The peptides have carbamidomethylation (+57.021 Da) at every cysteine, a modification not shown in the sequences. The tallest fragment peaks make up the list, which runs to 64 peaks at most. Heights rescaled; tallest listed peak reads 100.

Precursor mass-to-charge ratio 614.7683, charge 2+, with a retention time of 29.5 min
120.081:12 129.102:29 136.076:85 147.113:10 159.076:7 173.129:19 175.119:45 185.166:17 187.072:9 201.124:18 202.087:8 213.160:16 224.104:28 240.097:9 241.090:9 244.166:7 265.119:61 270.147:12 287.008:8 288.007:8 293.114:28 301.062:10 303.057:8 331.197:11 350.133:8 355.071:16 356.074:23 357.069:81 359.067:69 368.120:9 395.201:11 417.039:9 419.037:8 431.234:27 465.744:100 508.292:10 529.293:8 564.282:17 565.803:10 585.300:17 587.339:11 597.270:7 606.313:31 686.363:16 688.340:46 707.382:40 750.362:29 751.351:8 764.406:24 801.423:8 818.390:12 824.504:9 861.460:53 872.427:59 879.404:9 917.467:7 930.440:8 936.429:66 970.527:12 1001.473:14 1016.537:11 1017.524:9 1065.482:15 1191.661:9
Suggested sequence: YEGEWEM[Oxidation]LR
Confidence: 0.99
PTMs: oxidation on M7
Monoisotopic mass: 1227.5230 Da
Precursor mass error: -0.8 ppm
Explained intensity: 31%
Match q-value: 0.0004
Neutral mass: 1227.522 Da
Order not shown by the fragments: Y1-E2, E6-L8
Peaks accounted for: 136.08 imm(Y), 936.43 y7, 265.12 a2, 872.43 y7-CH4SO, 175.12 y1, 750.36 y5, 293.11 b2, 564.28 y4, 686.36 y5-CH4SO, 1001.47 y8-CH4SO, 879.40 y6, 350.13 b3

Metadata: The enzyme used for digestion was trypsin. Spectra were acquired by HCD fragmentation; the instrument was LTQ Orbitrap Elite.